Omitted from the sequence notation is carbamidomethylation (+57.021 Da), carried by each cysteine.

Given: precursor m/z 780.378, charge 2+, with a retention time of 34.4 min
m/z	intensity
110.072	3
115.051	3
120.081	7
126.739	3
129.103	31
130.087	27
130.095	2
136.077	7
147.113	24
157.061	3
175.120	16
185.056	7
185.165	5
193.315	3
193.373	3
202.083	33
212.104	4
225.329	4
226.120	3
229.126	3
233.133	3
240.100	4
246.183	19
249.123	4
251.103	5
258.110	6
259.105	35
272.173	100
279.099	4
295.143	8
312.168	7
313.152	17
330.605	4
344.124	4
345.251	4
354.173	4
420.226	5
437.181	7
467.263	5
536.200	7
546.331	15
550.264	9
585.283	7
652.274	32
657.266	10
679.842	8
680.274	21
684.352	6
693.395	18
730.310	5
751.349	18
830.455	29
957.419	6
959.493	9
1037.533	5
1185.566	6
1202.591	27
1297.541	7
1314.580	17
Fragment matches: 110.072 is imm. H, 120.081 is imm. F, 129.103 is y1-H2O, 130.087 is y1-NH3, 147.113 is y1, 185.056 is b2-NH3, 202.083 is b2, 240.100 is QE-H2O internal, 246.183 is y2, 258.110 is QE internal, 259.105 is b3, 345.251 is y3, 546.331 is y5, 679.842 is y12++, 693.395 is y6, 730.310 is b7, 830.455 is y7, 959.493 is y8, 1185.566 is y10-NH3, 1202.591 is y10, 1297.541 is b12-NH3, 1314.580 is b12
Proposed peptide: SNGVDQEHFSNVVK [secure]
Modifications: none | Chemical formula: C66H102N20O24 | Calculated mass: 1558.7376 Da | Intensity explained: 49% | Bond coverage: 10 of 13 | Source protein: Tropomodulin-3 (TMOD3, Q9NYL9) | Residues the ladder does not order: S1-N2, D5-Q6, S10-N11

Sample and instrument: The sample material stems from Homo sapiens. The spectra were recorded with HCD fragmentation.